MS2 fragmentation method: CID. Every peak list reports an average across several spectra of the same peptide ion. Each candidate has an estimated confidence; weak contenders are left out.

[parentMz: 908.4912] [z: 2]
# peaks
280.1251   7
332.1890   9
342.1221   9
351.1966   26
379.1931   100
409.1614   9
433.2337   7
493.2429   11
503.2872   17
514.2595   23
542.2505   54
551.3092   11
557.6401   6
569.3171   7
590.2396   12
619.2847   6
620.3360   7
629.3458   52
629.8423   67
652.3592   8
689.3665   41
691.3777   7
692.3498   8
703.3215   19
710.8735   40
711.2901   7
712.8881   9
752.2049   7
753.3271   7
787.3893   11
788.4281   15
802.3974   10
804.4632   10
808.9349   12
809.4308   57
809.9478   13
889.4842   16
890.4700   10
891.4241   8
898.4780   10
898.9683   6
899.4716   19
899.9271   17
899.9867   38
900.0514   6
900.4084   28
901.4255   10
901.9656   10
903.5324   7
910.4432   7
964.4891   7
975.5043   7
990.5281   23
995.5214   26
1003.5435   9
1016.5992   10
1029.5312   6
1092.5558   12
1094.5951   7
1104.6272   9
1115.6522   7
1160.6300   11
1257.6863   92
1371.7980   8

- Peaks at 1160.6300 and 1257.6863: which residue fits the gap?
  That is a gap of 97.0563, so it matches proline (P) (residue mass 97.0528).

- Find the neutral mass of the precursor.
  1814.968 Da [(m/z − 1.00728) × 2].

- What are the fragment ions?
    503.29 y5
  689.37 y6 +W
  788.43 y7 +V
  889.48 y8 +T
  990.53 y9 +T
  1160.63 y11 +GL
  1257.69 y12 +P
  629.35 y12 2+
  710.87 y13 2+ +Y
  808.93 y15 2+ +PV
  620.34 y12-H2O 2+
  280.13 b3-NH3
  379.19 b4-NH3
  542.25 b5-NH3
  899.47 parent-H2O 2+
  514.26 PVYPG internal
  569.32 PGLTTV internal
  629.84 y12 2+ isotope
  899.99 parent-H2O 2+ isotope

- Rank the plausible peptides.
  QAPVYPGLTTVWGSLAR [99%]

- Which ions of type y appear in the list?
  y5, y6, y7, y8, y9, y11, y12, y13 and y15.

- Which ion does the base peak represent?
  m/z 379.1931 represents b4-NH3, namely the first 4 residues (QAPV), charge 1+ after loss of ammonia.